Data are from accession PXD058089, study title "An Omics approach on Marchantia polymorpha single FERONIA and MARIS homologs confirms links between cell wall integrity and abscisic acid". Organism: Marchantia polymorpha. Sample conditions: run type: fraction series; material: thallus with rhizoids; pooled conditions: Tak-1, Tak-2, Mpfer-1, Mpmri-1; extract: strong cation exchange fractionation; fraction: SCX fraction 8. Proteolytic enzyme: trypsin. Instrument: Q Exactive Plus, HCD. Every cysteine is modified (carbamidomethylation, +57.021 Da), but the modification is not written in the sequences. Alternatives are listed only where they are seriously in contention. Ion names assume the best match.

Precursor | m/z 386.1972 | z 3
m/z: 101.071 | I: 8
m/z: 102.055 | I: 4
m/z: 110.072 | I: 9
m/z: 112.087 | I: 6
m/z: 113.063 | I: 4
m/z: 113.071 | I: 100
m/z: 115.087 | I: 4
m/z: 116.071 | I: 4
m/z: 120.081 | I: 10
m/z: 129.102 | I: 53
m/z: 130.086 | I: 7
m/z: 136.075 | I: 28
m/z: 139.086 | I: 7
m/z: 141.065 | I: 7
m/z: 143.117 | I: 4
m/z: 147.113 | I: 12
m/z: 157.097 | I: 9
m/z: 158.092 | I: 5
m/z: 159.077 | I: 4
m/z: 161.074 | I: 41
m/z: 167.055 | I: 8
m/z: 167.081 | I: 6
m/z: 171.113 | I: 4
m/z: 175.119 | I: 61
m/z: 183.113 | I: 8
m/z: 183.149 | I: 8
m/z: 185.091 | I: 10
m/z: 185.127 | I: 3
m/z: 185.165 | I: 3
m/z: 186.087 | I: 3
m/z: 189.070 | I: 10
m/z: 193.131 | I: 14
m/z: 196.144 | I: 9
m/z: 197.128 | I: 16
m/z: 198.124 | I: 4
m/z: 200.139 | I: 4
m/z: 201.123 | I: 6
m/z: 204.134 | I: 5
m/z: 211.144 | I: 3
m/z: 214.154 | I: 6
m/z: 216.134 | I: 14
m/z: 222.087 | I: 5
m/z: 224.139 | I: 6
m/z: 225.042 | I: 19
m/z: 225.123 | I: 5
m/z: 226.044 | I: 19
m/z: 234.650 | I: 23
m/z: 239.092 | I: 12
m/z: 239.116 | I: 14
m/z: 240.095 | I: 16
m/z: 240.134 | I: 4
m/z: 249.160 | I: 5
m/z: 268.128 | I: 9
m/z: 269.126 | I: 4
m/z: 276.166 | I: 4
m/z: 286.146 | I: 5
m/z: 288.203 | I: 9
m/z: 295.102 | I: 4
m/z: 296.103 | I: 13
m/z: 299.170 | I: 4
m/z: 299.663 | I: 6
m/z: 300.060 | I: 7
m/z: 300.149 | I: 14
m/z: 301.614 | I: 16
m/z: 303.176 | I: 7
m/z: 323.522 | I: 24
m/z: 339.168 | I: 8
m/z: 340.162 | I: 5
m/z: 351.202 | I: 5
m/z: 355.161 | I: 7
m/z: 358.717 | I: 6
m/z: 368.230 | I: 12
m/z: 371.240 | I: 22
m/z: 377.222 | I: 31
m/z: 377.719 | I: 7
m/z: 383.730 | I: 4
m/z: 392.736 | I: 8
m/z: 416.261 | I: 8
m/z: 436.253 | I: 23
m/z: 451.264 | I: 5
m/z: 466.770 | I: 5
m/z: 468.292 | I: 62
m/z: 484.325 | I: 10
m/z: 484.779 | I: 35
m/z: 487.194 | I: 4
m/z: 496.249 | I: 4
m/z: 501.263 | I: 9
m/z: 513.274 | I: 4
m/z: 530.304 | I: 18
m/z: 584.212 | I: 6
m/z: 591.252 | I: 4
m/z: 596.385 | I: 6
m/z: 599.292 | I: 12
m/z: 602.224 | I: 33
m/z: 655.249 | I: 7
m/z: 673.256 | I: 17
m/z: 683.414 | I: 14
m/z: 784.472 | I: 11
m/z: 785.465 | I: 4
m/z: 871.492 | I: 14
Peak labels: {"175.119": "y1+ +R", "288.203": "y2+ +L", "193.131": "y3++ +P", "484.325": "y4+ +V", "239.116": "b2+ +TH", "340.162": "b3+ +T", "487.194": "b4+ +M[+15.9949]", "602.224": "b5+ +D", "301.614": "b5++", "673.256": "b6+ +A", "158.092": "y1-NH3+", "368.230": "y3-NH3+", "584.212": "b5-H2O+", "655.249": "b6-H2O+", "110.072": "imm. H", "112.087": "imm. R-NH3"}
First choice: THTM[+15.9949]DAVPLR
Estimated confidence: high
Mass error: -0.8 ppm
Intensity explained: 19%
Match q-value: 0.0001
Organism: Marchantia polymorpha
Observed mass: 1155.570 Da
Apparently also in the isolation window: GMPSTSKPPVR/3 at m/z 386.21, with b2+ 189.070, y3+ 371.240, y4+ 468.292, y5+ 596.385, y7+ 784.472, y8+ 871.492